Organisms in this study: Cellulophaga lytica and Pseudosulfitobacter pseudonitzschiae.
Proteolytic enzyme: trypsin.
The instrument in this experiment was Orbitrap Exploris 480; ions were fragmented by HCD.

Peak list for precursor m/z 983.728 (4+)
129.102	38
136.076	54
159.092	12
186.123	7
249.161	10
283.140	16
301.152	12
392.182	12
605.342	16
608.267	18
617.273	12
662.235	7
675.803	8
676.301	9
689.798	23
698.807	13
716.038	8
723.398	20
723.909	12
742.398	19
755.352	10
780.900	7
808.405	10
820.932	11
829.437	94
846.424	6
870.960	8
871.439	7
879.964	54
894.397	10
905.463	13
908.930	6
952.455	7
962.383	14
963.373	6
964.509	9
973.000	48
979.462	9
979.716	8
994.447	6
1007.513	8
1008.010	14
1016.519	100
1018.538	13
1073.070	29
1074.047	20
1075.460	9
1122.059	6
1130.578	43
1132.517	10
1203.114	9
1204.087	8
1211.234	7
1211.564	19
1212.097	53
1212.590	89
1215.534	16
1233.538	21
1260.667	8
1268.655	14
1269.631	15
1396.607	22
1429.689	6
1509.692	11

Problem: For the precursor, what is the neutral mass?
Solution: First m/z − 1.00728, then × 4: 3930.883 Da.

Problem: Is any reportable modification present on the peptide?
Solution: Negative.

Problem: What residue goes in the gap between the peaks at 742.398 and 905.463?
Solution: The spacing of 163.065 matches tyrosine (Y), whose residue mass is 163.063.

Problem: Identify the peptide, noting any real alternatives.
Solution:
* DGKPYNDGDLGTYIYDISWTPDGKELLYHSTNRK | 99%

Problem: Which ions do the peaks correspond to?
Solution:
ion	m/z
y5	605.34
y6	742.40
y7	905.46
y8	1018.54
y10	1260.67
y12^2	723.40
y13^2	780.90
y14^2	829.44
y15^2	879.96
y16^2	973.00
y17^2	1016.52
y18^2	1073.07
y19^2	1130.58
y20^2	1212.10
y20^3	808.41
y21^2	1268.66
y31^3	1211.23
b3	301.15
b9	962.38
b10	1075.46
b12	1233.54
b12^2	617.27
b13	1396.61
b13^2	698.81
b14	1509.69
b14^2	755.35
b16^2	894.40
b18^2	994.45
y1-H2O	129.10
y14-NH3^2	820.93
y15-H2O^2	870.96
y15-NH3^2	871.44
y17-H2O^2	1007.51
y17-NH3^2	1008.01
y19-NH3^2	1122.06
y20-H2O^2	1203.11
b3-H2O	283.14
b12-H2O	1215.53
b12-H2O^2	608.27
b13-H2O^2	689.80
precursor-NH3^4	979.46
int. GK	186.12
int. IYD	392.18
imm Y	136.08
imm W	159.09
precursor-NH3^4 iso1	979.72
y31^3 iso1	1211.56
y20^2 iso1	1212.59

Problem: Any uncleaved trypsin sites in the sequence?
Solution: 2 (after K24 and R33).